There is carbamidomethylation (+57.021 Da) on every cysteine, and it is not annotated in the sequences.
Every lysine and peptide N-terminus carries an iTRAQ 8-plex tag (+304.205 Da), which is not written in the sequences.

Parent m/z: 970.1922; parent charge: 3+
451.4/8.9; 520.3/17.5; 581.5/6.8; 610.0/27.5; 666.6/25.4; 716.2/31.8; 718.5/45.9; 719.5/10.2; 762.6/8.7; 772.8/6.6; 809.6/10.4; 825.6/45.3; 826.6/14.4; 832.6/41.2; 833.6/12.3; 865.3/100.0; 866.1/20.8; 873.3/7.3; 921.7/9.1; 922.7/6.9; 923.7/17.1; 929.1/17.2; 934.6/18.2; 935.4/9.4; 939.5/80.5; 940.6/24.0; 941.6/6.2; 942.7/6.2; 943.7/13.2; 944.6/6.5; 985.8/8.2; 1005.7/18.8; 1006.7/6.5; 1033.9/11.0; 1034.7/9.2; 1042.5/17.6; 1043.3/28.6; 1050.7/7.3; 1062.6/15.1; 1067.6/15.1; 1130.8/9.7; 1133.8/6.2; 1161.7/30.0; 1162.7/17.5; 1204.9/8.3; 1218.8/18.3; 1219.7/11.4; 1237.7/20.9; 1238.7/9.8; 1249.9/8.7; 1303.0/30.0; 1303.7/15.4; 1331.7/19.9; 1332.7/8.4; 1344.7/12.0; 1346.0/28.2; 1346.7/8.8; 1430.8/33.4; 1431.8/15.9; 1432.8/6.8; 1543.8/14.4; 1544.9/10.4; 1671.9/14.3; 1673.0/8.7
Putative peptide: TNELGDAGVGLVLQGLQNP[+15.9949]TCK
Match probability: 0.75
Also possible: something unlisted, 0.25
Measured neutral mass: 2907.555 Da
Peak labels:
y1 451.4
b2 520.3
b9++ 581.5
b10++ 610.0
b11++ 666.6
b12++ 716.2
b4 762.6
b13++ 772.8
y4 825.6
y4 iso1 826.6
b15++ 865.3
b16++ 921.7
b6 934.6
y5 939.5
y5 iso1 940.6
y15-H2O++ 943.7
b17++ 985.8
b18++ 1042.5
y6-NH3 1050.7
b8 1062.6
y6 1067.6
y19++ 1130.8
a9 1133.8
b9 1161.7
b10 1218.8
y8 1237.7
y8 iso1 1238.7
b11 1331.7
b11 iso1 1332.7
b12 1430.8
b12 iso1 1431.8
b13 1543.8
b13 iso1 1544.9
b14 1671.9
b14 iso1 1673.0

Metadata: The sample material stems from Rattus rattus. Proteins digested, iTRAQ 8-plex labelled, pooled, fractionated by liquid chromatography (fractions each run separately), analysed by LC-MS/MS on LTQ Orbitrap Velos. Sample conditions: material: INS-1E insulinoma cells; strain: INS-1E. Protein digestion was performed with trypsin. MS2 spectra: CID, acquired on LTQ Orbitrap Velos. The fragment scans are low resolution (about ±0.5 m/z).